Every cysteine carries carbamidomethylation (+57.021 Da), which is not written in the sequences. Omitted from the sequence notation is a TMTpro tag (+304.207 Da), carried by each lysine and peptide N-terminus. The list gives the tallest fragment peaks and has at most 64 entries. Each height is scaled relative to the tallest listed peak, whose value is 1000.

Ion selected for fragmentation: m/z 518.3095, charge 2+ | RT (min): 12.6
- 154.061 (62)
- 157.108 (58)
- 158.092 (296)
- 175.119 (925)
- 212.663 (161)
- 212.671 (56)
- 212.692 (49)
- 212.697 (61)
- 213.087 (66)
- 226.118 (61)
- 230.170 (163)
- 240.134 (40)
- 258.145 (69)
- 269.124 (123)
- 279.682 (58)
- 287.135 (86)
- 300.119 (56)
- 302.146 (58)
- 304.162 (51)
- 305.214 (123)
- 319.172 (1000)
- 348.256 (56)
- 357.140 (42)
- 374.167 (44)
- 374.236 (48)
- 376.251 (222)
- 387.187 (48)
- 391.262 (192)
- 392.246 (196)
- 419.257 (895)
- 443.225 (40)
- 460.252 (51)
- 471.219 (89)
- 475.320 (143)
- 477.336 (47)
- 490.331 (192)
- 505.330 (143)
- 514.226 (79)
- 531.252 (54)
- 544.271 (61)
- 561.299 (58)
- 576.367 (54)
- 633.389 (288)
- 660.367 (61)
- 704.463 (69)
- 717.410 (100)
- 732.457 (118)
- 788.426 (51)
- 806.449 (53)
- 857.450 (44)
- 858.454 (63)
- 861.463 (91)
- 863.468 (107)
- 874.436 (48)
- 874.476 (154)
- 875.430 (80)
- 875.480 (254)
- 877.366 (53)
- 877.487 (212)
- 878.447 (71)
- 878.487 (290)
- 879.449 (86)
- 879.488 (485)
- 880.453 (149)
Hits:
  AVTGVER, probability 99%
Chemical formula: C38[13C]7H79N11[15N]2O14
Precursor mass error: -0.0 ppm
Bonds covered: 6 of 6
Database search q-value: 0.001
Source protein: Gamma-aminobutyric acid receptor subunit beta-3 (Gabrb3, P63079)
Location: 199-205
Taxon: Rattus norvegicus
Precursor neutral mass: 1034.604 Da
Residues the ladder does not order: none
Peak annotations:
175.12	y1
304.16	y2
460.25	y4
561.30	y5
660.37	y6
376.25	b1
475.32	b2
576.37	b3
633.39	b4
732.46	b5
157.11	y1-H2O
158.09	y1-NH3
287.14	y2-NH3
443.23	y4-NH3
544.27	y5-NH3
348.26	a1
704.46	a5
240.13	internal VTG-H2O
258.15	internal VTG
387.19	internal TGVE
305.21	whole tag

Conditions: Taxonomy: Rattus norvegicus. Sample conditions: material: whole brain. Peptides were produced with trypsin as the protease. Instrument: Orbitrap Fusion (fragmentation by HCD).